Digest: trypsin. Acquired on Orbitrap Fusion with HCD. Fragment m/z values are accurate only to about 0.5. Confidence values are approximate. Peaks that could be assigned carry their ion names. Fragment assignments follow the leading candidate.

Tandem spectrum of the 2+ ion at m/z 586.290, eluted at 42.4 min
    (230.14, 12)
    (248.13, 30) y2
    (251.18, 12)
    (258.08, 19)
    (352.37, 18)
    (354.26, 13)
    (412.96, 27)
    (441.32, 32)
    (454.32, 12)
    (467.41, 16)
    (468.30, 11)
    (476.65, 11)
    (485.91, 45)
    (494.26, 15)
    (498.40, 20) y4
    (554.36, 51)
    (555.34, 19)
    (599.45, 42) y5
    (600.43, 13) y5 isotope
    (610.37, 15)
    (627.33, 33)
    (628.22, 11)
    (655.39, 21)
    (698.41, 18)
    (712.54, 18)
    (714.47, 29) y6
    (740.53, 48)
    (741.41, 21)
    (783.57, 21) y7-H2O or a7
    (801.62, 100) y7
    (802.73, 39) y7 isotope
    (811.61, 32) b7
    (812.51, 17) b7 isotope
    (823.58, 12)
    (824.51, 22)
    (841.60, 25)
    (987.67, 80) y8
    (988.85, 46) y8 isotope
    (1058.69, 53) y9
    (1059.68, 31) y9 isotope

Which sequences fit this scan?
IAWSDTHITQ
Conf.: firm
Other possibilities: -

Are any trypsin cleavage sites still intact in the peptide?
Zero missed sites.